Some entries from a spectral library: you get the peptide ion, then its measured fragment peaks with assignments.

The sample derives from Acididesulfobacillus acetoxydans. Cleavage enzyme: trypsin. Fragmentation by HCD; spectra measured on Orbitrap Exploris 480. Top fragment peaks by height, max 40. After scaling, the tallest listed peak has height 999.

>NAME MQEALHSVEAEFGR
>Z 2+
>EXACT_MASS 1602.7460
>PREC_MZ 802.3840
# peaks
> 104.05 → 165 "imm. M"
> 110.07 → 207 "imm. H"
> 120.08 → 137 "imm. F"
> 129.10 → 163
> 149.07 → 104
> 157.13 → 79
> 175.12 → 99 "y1"
> 219.15 → 112
> 260.11 → 263 "b2"
> 379.21 → 151 "y3"
> 389.15 → 268 "b3"
> 460.19 → 300 "b4"
> 516.25 → 318 "y9(2+)"
> 545.27 → 96
> 572.78 → 90 "y10(2+)"
> 573.27 → 109 "b5"
> 579.29 → 191 "y5"
> 608.31 → 125 "y11(2+)"
> 672.83 → 234 "y12(2+)"
> 682.32 → 112
> 708.34 → 238 "y6"
> 710.33 → 225 "b6"
> 728.34 → 98 "y13-NH3(2+)"
> 737.36 → 84
> 784.86 → 76
> 785.38 → 154
> 793.38 → 203 "precursor-H2O(2+)"
> 797.36 → 101 "b7"
> 807.40 → 307 "y7"
> 878.41 → 77 "b8-H2O"
> 894.43 → 823 "y8"
> 988.01 → 81
> 1005.51 → 77
> 1031.50 → 999 "y9"
> 1081.02 → 144
> 1144.58 → 341 "y10"
> 1145.56 → 117
> 1215.59 → 165 "y11"
> 1344.67 → 240 "y12"
> 1345.65 → 133
Posterior probability: 0.99

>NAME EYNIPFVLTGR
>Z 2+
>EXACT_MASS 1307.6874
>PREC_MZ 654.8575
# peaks
> 102.06 → 44 "a1"
> 104.05 → 35
> 110.07 → 35
> 120.08 → 210 "imm. F"
> 129.10 → 150
> 136.08 → 702 "imm. Y"
> 147.11 → 77
> 175.12 → 66 "y1"
> 199.18 → 52
> 200.14 → 54
> 201.09 → 35
> 207.11 → 52
> 235.11 → 53
> 246.18 → 48
> 247.11 → 69
> 265.12 → 94 "a2"
> 275.10 → 91 "b2-H2O"
> 293.12 → 100 "b2"
> 350.14 → 52
> 358.68 → 67
> 377.22 → 48
> 389.15 → 237 "b3-H2O"
> 407.16 → 205 "b3"
> 508.26 → 65
> 609.32 → 101
> 619.29 → 593
> 680.35 → 114
> 692.41 → 50 "y6"
> 759.38 → 126
> 787.38 → 639
> 789.47 → 999 "y7"
> 827.42 → 92
> 902.56 → 40 "y8"
> 942.45 → 138
> 950.44 → 81
> 1013.48 → 113
> 1016.59 → 103 "y9"
> 1083.48 → 46
> 1136.51 → 74
> 1176.55 → 55
Posterior probability: 0.99

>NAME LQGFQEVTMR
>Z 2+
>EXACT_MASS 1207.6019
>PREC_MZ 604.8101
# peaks
> 101.07 → 52 "imm. Q"
> 110.07 → 60
> 120.08 → 129 "imm. F"
> 129.10 → 359
> 131.12 → 351
> 136.08 → 50
> 147.11 → 54
> 175.12 → 108 "y1"
> 177.10 → 44
> 183.15 → 39
> 185.17 → 41
> 204.14 → 39
> 213.16 → 56
> 225.12 → 129 "b2-NH3"
> 242.15 → 294 "b2"
> 299.17 → 87 "b3"
> 306.16 → 33 "y2"
> 333.16 → 43 "int. QGF"
> 351.20 → 35
> 407.21 → 118 "y3"
> 408.21 → 34
> 499.33 → 46
> 506.28 → 118 "y4"
> 539.26 → 148 "y9-H2O(2+)"
> 587.29 → 70
> 628.41 → 73
> 635.32 → 159 "y5"
> 746.36 → 62 "y6-NH3"
> 747.90 → 39
> 756.50 → 41
> 763.38 → 209 "y6"
> 795.41 → 40
> 910.46 → 107 "y7"
> 967.47 → 999 "y8"
> 980.50 → 45
> 981.50 → 160
> 997.65 → 55
> 1078.51 → 96 "y9-NH3"
> 1080.54 → 75
> 1096.54 → 36
Posterior probability: 0.99